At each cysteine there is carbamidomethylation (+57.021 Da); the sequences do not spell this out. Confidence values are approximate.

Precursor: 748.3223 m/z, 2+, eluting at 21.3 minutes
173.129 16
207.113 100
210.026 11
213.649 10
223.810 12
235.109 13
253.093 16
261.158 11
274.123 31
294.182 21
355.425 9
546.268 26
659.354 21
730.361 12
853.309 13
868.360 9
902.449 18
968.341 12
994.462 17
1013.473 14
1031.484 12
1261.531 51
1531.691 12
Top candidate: AYDDENELHDFK (0.99)
Modifications: none
Mass error: +2.5 ppm
Share of listed intensity explained: 62%
Bond coverage: 6 of 11
Order not shown by the fragments: A1-Y2, N6-E7, H9-D10, F11-K12
Annotation: 294.182 y2, 546.268 y4, 659.354 y5, 902.449 y7, 1031.484 y8, 1261.531 y10, 235.109 b2, 1013.473 y8-18, 207.113 a2, 253.093 internal HD

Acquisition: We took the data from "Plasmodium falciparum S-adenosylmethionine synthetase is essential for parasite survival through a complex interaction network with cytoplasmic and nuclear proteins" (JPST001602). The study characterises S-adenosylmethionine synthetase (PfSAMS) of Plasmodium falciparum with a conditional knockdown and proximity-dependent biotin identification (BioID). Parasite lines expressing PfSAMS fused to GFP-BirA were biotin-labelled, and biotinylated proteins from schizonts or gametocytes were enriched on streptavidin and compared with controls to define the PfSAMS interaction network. The proteins underwent trypsin digestion. Fragmentation = HCD.